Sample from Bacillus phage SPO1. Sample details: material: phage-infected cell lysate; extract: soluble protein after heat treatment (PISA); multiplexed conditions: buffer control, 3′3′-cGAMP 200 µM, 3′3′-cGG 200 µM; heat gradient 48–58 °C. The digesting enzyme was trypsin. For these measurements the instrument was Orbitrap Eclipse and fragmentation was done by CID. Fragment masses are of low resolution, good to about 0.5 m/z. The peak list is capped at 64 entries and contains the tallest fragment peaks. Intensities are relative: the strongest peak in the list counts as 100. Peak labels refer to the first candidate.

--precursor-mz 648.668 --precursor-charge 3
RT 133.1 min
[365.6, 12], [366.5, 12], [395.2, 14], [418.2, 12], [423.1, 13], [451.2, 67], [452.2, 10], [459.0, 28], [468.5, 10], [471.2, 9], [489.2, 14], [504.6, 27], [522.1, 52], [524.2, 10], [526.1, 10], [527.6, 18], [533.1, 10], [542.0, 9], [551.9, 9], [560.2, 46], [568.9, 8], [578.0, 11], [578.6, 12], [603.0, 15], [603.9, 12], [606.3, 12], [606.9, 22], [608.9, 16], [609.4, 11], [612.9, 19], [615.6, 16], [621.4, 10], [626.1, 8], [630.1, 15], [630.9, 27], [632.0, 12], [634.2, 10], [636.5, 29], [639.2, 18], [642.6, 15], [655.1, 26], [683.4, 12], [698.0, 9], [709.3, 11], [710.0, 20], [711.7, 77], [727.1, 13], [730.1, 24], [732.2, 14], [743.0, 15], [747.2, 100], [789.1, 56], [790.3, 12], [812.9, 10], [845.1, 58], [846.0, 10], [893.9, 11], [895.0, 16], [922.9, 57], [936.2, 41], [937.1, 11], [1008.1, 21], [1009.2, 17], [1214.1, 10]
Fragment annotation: y3 (459.0); y4 (560.2); y6 (730.1); y6^2 (365.6); y7 (845.1); y7^2 (423.1); y8 (1008.1); y8^2 (504.6); y9^2 (578.0); b1 (418.2); b2 (489.2); b3 (603.0); b4 (732.2); b5 (789.1); b6 (936.2); b11^2 (743.0); y4-18 (542.0); y5-18 (655.1); prec-18^3 (642.6); b5 iso1 (790.3); y7 iso1 (846.0); b6 iso1 (937.1); y8 iso1 (1009.2)
Best hit: [TMTpro]-LANEGFYDGLTFHR (0.99)
Modified residues: a TMTpro tag on the N-terminus
Molecular formula: C83[13C]7H131N21[15N]2O25
Explained intensity: 38%
Neutral mass: 1942.982 Da
Residues the ladder does not order: G9-L10, F12-R14